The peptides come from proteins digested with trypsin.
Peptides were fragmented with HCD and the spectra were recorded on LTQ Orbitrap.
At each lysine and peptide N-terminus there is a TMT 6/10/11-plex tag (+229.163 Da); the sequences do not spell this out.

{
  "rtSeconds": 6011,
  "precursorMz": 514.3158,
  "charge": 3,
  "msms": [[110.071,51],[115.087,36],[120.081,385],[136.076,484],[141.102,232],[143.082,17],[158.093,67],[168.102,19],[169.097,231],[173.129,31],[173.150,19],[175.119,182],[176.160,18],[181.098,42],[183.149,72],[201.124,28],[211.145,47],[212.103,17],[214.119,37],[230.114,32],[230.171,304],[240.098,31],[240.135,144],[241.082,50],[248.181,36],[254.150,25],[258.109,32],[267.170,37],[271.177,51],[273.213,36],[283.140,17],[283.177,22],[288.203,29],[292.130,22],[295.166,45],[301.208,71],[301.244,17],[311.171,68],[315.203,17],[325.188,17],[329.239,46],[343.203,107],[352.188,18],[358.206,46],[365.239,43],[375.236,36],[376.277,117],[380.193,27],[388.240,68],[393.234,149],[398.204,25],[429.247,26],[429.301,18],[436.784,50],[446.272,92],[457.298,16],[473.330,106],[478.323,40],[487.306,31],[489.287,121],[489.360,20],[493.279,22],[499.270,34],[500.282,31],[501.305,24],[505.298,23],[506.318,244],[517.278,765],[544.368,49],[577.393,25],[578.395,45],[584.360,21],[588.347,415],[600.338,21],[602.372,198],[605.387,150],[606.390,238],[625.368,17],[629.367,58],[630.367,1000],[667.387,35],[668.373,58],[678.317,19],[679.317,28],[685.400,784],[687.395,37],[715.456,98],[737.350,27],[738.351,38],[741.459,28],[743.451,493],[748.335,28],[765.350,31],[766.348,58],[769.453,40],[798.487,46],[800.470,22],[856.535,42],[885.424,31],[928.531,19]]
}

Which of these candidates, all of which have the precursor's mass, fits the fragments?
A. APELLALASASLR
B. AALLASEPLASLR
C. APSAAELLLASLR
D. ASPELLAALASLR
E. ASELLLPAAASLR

The answer is E. Looking at matched b and y ions, we get 5 for A, 6 for B, 5 for C, 6 for D and 14 for E.

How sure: secure, 99%
Annotated peaks: 115.087 -> int. AA-28 | 141.102 -> int. PA-28 | 143.082 -> int. AA | 158.093 -> y_1-17 | 169.097 -> int. PA | 173.129 -> int. SL-28 | 175.119 -> y_1 | 183.149 -> int. LP-28 | 201.124 -> int. SL | 211.145 -> int. LP | 212.103 -> int. AAS-18 | 214.119 -> int. AAA | 230.114 -> int. AAS | 230.171 -> whole tag | 240.135 -> int. PAA | 271.177 -> y_2-17 | 273.213 -> a_1 | 288.203 -> y_2 | 301.208 -> b_1 | 311.171 -> int. PAAA | 343.203 -> y_7^2+ | 358.206 -> y_3-17 | 375.236 -> y_3 | 388.240 -> b_2 | 398.204 -> int. PAAAS | 429.247 -> y_4-17 | 446.272 -> y_4 | 489.287 -> a_3 | 499.270 -> b_3-18 | 500.282 -> y_5-17 | 517.278 -> b_3 | 588.347 -> y_6 | 602.372 -> a_4 | 630.367 -> b_4 | 667.387 -> y_7-18 | 668.373 -> y_7-17 | 685.400 -> y_7 | 715.456 -> a_5 | 743.451 -> b_5 | 798.487 -> y_8 | 856.535 -> b_6